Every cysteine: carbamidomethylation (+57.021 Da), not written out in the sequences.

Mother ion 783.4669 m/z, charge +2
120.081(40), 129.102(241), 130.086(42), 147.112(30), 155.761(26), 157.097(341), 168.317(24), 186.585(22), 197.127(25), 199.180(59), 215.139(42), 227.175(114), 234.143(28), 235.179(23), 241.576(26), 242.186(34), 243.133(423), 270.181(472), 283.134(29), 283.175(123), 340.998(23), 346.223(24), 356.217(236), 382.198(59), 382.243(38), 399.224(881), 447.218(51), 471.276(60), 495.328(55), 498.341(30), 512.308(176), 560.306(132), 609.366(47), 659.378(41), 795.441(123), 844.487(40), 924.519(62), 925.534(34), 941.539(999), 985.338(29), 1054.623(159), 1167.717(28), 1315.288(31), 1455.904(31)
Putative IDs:
- [Carbamyl]-LLELLPGKVLNGEK [very high, 99%]
Modifications: carbamylation on the N-terminus; Calculated monoisotopic mass: 1564.9188 Da; Precursor mass error: +0.3 ppm; Backbone bonds with an ion: 10 of 13; Order not fixed by the main ion series: G7-K8, N11-E13
Labelled peaks: a1 (129.102); y1-NH3 (130.086); y1 (147.112); b1 (157.097); LL-CO internal (199.180); LE-CO internal (215.139); LL internal (227.175); a2 (242.186); LE internal (243.133); b2 (270.181); PGK internal (283.175); LEL internal (356.217); PGKV internal (382.243); b3 (399.224); y4 (447.218); y9^2 (471.276); PGKVL internal (495.328); b4 (512.308); y5 (560.306); y6 (659.378); y8 (844.487); y9-NH3 (924.519); y9 (941.539); y10 (1054.623); y11 (1167.717)

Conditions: Sampled organism(s): Homo sapiens. Digest: trypsin. The peptide ions were fragmented by HCD.